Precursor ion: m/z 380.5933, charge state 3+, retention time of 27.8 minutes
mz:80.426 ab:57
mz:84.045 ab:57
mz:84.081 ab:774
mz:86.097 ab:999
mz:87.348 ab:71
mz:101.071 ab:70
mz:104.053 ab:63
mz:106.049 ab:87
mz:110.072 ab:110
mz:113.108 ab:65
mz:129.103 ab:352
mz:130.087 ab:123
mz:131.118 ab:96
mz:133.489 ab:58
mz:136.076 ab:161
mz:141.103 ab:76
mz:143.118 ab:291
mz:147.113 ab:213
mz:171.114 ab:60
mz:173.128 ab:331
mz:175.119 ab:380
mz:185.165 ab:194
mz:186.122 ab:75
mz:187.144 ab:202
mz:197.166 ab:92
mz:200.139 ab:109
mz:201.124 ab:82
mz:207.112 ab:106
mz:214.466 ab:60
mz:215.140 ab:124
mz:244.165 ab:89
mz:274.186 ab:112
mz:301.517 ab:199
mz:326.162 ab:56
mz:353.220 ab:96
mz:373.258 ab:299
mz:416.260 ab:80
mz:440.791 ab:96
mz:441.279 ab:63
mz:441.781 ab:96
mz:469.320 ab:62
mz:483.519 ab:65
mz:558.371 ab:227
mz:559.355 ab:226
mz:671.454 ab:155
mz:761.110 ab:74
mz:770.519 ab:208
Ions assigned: y1 = 175.12, y2 = 274.19, y3 = 373.26, y4 = 558.37, y5 = 671.45, y6 = 770.52, b4 = 469.32, y7-NH3^2 = 441.28, b3-NH3 = 353.22, Q-NH3 immonium = 84.05, K-NH3 immonium = 84.08, L/I immonium = 86.10, Q immonium = 101.07
Peptide candidates:
1. KIQVIK(+57.02)VVR: probable, 90%
Modified residues: carbamidomethylation on K6 | Formula: C52H98N16O12 | Cleavages seen: 6 of 8 | Protein match: Large ribosomal subunit protein bL12 (rplL, A0ABY6I9Y2) | Protein positions: 72-80 | Protein's organism: Streptomyces peucetius

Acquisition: The origin of the sample is Streptomyces peucetius subsp. caesius. Proteins were proteolysed with trypsin. Instrument: Q Exactive HF (fragmentation by HCD).